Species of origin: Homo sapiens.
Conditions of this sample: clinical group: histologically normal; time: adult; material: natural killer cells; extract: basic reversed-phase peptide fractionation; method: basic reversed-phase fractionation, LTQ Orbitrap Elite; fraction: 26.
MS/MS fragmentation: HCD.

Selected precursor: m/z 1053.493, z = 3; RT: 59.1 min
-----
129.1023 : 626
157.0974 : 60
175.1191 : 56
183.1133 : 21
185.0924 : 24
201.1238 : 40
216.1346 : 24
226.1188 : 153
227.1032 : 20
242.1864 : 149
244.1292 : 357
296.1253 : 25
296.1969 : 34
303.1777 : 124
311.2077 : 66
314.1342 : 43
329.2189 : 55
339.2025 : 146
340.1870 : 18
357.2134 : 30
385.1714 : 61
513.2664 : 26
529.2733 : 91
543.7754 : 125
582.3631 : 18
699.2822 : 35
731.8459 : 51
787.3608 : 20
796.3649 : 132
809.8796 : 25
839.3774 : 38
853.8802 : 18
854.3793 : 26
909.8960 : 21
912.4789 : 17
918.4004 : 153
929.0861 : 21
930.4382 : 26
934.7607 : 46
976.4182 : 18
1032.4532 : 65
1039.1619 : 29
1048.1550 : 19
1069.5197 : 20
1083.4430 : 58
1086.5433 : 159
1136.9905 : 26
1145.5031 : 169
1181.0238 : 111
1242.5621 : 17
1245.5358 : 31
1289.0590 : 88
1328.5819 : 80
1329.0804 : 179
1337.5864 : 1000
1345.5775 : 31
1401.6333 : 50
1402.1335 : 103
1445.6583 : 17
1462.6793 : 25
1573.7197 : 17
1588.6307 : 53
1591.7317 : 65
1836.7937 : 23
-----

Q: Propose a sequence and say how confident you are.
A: [+43.0058]-LSLKPSEAPELDEDEGFGDWSQRPEQR
Estimated probability: 0.99

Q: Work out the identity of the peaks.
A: 129.1023 -> a1 | 157.0974 -> b1 | 175.1191 -> y1 | 183.1133 -> int(SL-H2O) | 185.0924 -> int(PS) | 201.1238 -> int(SL) | 216.1346 -> a2 | 226.1188 -> b2-H2O | 227.1032 -> int(PE) | 242.1864 -> int(LK) | 244.1292 -> b2 | 296.1253 -> int(PSE-H2O) | 303.1777 -> y2 | 314.1342 -> int(PSE) | 329.2189 -> a3 | 339.2025 -> b3-H2O | 340.1870 -> int(PEL) | 357.2134 -> b3 | 385.1714 -> int(PSEA) | 529.2733 -> y4 | 543.7754 -> y8++ | 582.3631 -> b5 | 699.2822 -> int(PELDED) | 731.8459 -> y12++ | 787.3608 -> y13-H2O++ | 796.3649 -> y13++ | 853.8802 -> y14++ | 854.3793 -> y14++ isotope | 909.8960 -> y15-NH3++ | 918.4004 -> y15++ | 934.7607 -> y24+++ | 1032.4532 -> y17++ | 1069.5197 -> y8-NH3 | 1086.5433 -> y8 | 1136.9905 -> y19-NH3++ | 1145.5031 -> y19++ | 1181.0238 -> y20++ | 1245.5358 -> y21++ | 1289.0590 -> y22++ | 1328.5819 -> y23-H2O++ | 1329.0804 -> y23-NH3++ | 1337.5864 -> y23++ | 1401.6333 -> y24++ | 1402.1335 -> y24++ isotope | 1445.6583 -> y12-NH3 | 1462.6793 -> y12 | 1573.7197 -> y13-H2O | 1591.7317 -> y13